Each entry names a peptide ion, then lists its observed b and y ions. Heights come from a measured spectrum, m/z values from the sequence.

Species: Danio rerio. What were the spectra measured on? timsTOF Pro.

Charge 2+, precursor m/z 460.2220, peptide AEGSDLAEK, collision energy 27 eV
276.155 = 161 "y_2"; 347.193 = 642 "y_3"; 460.167 = 910 "b_5"; 460.277 = 999 "y_4"; 575.304 = 392 "y_5";
662.336 = 410 "y_6"; 719.357 = 375 "y_7"; 848.400 = 178 "y_8"

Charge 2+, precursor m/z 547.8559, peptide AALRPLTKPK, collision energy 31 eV
244.166 = 414 "y_2"; 372.261 = 90 "y_3"; 412.267 = 589 "b_4"; 473.308 = 175 "y_4"; 509.319 = 94 "b_5";
622.404 = 162 "b_6"; 683.445 = 184 "y_6"; 723.451 = 166 "b_7"; 851.546 = 999 "b_8"; 952.630 = 115 "y_8"

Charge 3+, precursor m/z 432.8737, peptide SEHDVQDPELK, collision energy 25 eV
235.088 = 323 "b_4^2+"; 260.197 = 288 "y_2"; 354.141 = 733 "b_3"; 469.168 = 999 "b_4"; 486.292 = 388 "y_4";
568.236 = 554 "b_5"; 601.319 = 208 "y_5"; 696.295 = 172 "b_6"; 729.378 = 93 "y_6"; 811.322 = 395 "b_7";
828.446 = 280 "y_7"; 1037.417 = 367 "b_9"

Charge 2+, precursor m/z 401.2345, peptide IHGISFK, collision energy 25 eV
251.150 = 322 "b_2"; 294.181 = 275 "y_2"; 308.172 = 360 "b_3"; 381.213 = 597 "y_3"; 421.256 = 175 "b_4";
494.297 = 213 "y_4"; 508.288 = 170 "b_5"; 551.319 = 999 "y_5"; 655.356 = 43 "b_6"; 688.378 = 445 "y_6"

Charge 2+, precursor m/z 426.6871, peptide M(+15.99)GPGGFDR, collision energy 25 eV
290.146 = 308 "y_2"; 359.138 = 145 "b_4"; 437.214 = 238 "y_3"; 494.236 = 529 "y_4"; 551.257 = 999 "y_5";
648.310 = 430 "y_6"; 705.331 = 343 "y_7"

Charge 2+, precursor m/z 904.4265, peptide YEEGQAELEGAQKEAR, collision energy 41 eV
422.156 = 879 "b_3"; 479.177 = 380 "b_4"; 503.294 = 999 "y_4"; 607.236 = 739 "b_5"; 702.389 = 220 "y_6";
759.411 = 440 "y_7"; 888.453 = 220 "y_8"; 1001.537 = 460 "y_9"; 1130.580 = 360 "y_10"

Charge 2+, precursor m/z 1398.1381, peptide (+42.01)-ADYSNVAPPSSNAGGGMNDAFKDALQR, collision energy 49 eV
392.145 = 377 "b_3"; 479.177 = 773 "b_4"; 487.299 = 999 "y_4"; 593.220 = 434 "b_5"; 602.326 = 547 "y_5";
692.289 = 396 "b_6"; 730.421 = 603 "y_6"; 763.326 = 396 "b_7"; 948.526 = 773 "y_8"; 1063.553 = 377 "y_9"

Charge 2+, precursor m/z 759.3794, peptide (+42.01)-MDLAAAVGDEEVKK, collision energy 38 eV
275.208 = 205 "y_2"; 289.085 = 580 "b_2"; 374.276 = 348 "y_3"; 402.169 = 799 "b_3"; 473.206 = 482 "b_4";
503.319 = 196 "y_4"; 544.244 = 999 "b_5"; 615.281 = 397 "b_6"; 632.361 = 134 "y_5"; 714.349 = 89 "b_7";
747.388 = 317 "y_6"; 771.371 = 94 "b_8"; 804.410 = 348 "y_7"; 903.478 = 241 "y_8"; 974.515 = 223 "y_9";
1045.552 = 236 "y_10"; 1116.589 = 156 "y_11"; 1344.701 = 45 "y_13"

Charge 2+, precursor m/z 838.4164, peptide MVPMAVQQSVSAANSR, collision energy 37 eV
231.116 = 476 "b_2"; 262.151 = 999 "y_2"; 328.169 = 159 "b_3"; 376.194 = 777 "y_3"; 447.231 = 563 "y_4";
459.209 = 380 "b_4"; 518.268 = 531 "y_5"; 530.247 = 769 "b_5"; 605.300 = 919 "y_6"; 629.315 = 682 "b_6";
704.369 = 460 "y_7"; 757.374 = 230 "b_7"; 791.401 = 476 "y_8"; 885.432 = 349 "b_8"; 919.459 = 547 "y_9";
972.464 = 333 "b_9"; 1047.518 = 769 "y_10"; 1071.533 = 95 "b_10"; 1146.586 = 357 "y_11"; 1217.623 = 389 "y_12";
1300.639 = 285 "b_13"

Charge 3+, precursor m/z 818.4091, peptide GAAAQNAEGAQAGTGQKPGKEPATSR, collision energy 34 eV
399.199 = 709 "b_5"; 471.754 = 919 "y_9^2+"; 513.242 = 145 "b_6"; 531.289 = 145 "y_5"; 535.801 = 467 "y_10^2+";
660.331 = 790 "y_6"; 713.321 = 709 "b_8"; 841.380 = 999 "b_10"; 870.953 = 967 "y_18^2+"; 935.474 = 145 "y_19^2+";
942.500 = 370 "y_9"; 970.993 = 644 "y_20^2+"; 1092.044 = 193 "y_22^2+"

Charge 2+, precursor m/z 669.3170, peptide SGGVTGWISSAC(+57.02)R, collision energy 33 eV
202.082 = 698 "b_3"; 301.151 = 361 "b_4"; 335.150 = 325 "y_2"; 402.198 = 674 "b_5"; 406.187 = 650 "y_3";
459.220 = 518 "b_6"; 493.219 = 662 "y_4"; 580.251 = 445 "y_5"; 645.299 = 325 "b_7"; 693.335 = 999 "y_6";
758.383 = 144 "b_8"; 845.415 = 265 "b_9"; 879.414 = 313 "y_7"; 936.436 = 505 "y_8"; 1003.484 = 457 "b_11";
1037.483 = 686 "y_9"

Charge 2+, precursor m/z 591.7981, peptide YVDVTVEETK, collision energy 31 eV
263.139 = 309 "b_2"; 377.203 = 211 "y_3"; 378.166 = 699 "b_3"; 477.234 = 197 "b_4"; 506.246 = 461 "y_4";
578.282 = 40 "b_5"; 605.314 = 381 "y_5"; 706.362 = 650 "y_6"; 805.430 = 260 "y_7"; 806.393 = 40 "b_7";
920.457 = 999 "y_8"; 1019.526 = 170 "y_9"

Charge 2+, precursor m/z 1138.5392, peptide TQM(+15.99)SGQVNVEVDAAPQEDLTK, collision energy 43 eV
361.245 = 725 "y_3"; 377.149 = 999 "b_3"; 464.181 = 500 "b_4"; 476.271 = 370 "y_4"; 521.202 = 532 "b_5";
605.314 = 177 "y_5"; 649.261 = 500 "b_6"; 733.373 = 532 "y_6"; 748.329 = 774 "b_7"; 830.425 = 951 "y_7";
862.372 = 806 "b_8"; 901.463 = 951 "y_8"; 961.441 = 967 "b_9"; 972.500 = 177 "y_9"; 1087.527 = 500 "y_10";
1090.483 = 242 "b_10"; 1186.595 = 483 "y_11"; 1189.552 = 161 "b_11"; 1315.638 = 177 "y_12"; 1375.616 = 354 "b_13";
1446.653 = 338 "b_14"; 1528.749 = 161 "y_14"

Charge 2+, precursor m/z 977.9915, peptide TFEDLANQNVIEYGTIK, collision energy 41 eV
249.123 = 530 "b_2"; 260.197 = 337 "y_2"; 378.166 = 144 "b_3"; 418.266 = 590 "y_4"; 493.193 = 578 "b_4";
581.329 = 999 "y_5"; 606.277 = 855 "b_5"; 677.314 = 566 "b_6"; 710.372 = 975 "y_6"; 823.456 = 253 "y_7";
919.416 = 265 "b_8"; 922.524 = 277 "y_8"; 1033.458 = 289 "b_9"; 1036.567 = 301 "y_9"; 1132.527 = 144 "b_10";
1164.626 = 421 "y_10"; 1278.669 = 590 "y_11"; 1349.706 = 301 "y_12"